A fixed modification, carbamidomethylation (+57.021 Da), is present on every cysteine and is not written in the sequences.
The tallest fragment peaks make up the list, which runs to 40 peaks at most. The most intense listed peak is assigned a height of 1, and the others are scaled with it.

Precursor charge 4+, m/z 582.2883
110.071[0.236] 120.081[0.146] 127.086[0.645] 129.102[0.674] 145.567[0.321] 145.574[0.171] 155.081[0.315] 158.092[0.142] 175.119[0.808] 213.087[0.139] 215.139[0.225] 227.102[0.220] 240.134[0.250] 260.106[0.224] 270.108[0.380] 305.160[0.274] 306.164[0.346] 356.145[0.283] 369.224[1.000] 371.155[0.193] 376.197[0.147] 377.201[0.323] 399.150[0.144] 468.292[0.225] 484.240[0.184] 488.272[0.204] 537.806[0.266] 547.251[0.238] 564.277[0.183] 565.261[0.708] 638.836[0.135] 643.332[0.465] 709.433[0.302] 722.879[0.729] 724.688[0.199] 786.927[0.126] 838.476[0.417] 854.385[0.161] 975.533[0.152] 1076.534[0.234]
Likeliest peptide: GPDEPEEKPASDVHEQLVPPR (prob. 99%)
Chemical formula: C100H156N28O36; Theoretical neutral mass: 2325.1237 Da; Precursor mass error: +0.2 ppm; Protein: Obscurin (OBSCN, Q5VST9); Protein positions: 5352-5372; Measured neutral mass: 2325.124 Da; Stretches of unproven order: G1-P2, P5-E7, P9-A10, S11-D12, Q16-L17
Fragment assignments:
mz,ion
369.224,y3
175.119,y1
722.879,y13²⁺
127.086,a2
643.332,y17³⁺
838.476,y7
270.108,b3
155.081,b2
709.433,y6
356.145,int EPE
537.806,y9²⁺
110.071,imm H
468.292,y4
227.102,int EP
488.272,y8²⁺
724.688,y19³⁺
371.155,a4
484.240,int PEEK
975.533,y8
399.150,b4
158.092,y1-NH3
213.087,int PD
638.836,y11²⁺
786.927,y14²⁺

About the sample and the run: Sampled organism(s): Homo sapiens. Tissue homogenized, TCA precipitated, reduced/alkylated, Lys-C/trypsin in-solution digest, C18 SepPak desalting, high-pH reversed-phase prefractionation into 12 fractions; nano-LC C18 1 h gradient, Q Exactive HF, positive ESI, data-dependent Top12 HCD. The protease used was trypsin. For these spectra the fragmentation method was HCD.